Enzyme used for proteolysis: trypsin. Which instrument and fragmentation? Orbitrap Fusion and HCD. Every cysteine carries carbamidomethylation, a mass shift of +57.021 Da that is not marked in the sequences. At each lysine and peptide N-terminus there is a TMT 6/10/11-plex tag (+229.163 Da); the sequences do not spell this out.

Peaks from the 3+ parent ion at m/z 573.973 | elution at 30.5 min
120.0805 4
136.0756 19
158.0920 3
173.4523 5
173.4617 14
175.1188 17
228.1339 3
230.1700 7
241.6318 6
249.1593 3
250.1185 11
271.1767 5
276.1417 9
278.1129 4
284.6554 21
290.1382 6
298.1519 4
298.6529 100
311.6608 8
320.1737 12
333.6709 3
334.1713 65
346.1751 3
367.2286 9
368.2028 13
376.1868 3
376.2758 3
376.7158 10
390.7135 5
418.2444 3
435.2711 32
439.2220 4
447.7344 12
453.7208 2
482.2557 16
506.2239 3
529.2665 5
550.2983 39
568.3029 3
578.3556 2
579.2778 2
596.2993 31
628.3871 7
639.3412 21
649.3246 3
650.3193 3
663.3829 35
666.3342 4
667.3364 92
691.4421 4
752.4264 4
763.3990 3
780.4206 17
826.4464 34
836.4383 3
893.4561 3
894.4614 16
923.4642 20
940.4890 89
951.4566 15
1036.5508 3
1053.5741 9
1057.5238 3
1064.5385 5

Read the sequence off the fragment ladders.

Neutral mass 1718.897 Da (precursor m/z 573.973, 3+).

y ladder, read from the C-terminal end, beginning with water plus a proton (19.018):
y1 175.1188: +156.1010 = R
y3 435.2711: +260.1523 = a gap that fits F + L/I (order open)
y4 550.2983: +115.0272 = D
y5 663.3829: +113.0846 = L/I
y6 826.4464: +163.0635 = Y
y7 940.4890: +114.0426 = N
y8 1053.5741: +113.0851 = L/I
Last y -> MH+ (whole peptide): 666.33 = a gap of unknown composition

Reading from the N-terminal end, the b series starts at a proton (1.007):
b1 367.2286: +366.2213 = H with the terminal +229.16
b2 482.2557: +115.0271 = D
b3 596.2993: +114.0436 = N
b4 667.3364: +71.0371 = A
b5 780.4206: +113.0842 = L/I
b6 894.4614: +114.0408 = N
b7 1057.5238: +163.0624 = Y

The steps fix HDNALNYLD(260.1523 Da)R, where a mass stands for residues that they leave open. L = Leu or Ile.

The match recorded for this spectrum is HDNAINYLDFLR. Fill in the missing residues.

260.1523 Da is FL, whose residues add up to 260.152.
Peptide mass: 1718.894 Da (calculated).

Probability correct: 99%
Annotation: y1 +R (175.12), y3 +FL (435.27), y4 +D (550.30), y5 +L (663.38), y6 +Y (826.45), y7 +N (940.49), y8 +I (1053.57), b1 +H (367.23), b2 +D (482.26), b2++ (241.63), b3 +N (596.30), b3++ (298.65), b4 +A (667.34), b4++ (334.17), b5 +I (780.42), b5++ (390.71), b6 +N (894.46), b6++ (447.73), b7 +Y (1057.52), b7++ (529.27), y1-NH3 (158.09), y2-NH3 (271.18), y3-NH3 (418.24), y7-NH3 (923.46), y8-NH3 (1036.55), b3-NH3 (579.28), b3-NH3++ (290.14), b4-H2O (649.32), b5-NH3 (763.40), b6-NH3++ (439.22), a4 (639.34), a5 (752.43), int. IN (228.13), int. NY-CO (250.12), int. NY (278.11), int. LDF (376.19), int. NYLD (506.22), Imm-F (120.08), Imm-Y (136.08), tag ion (230.17)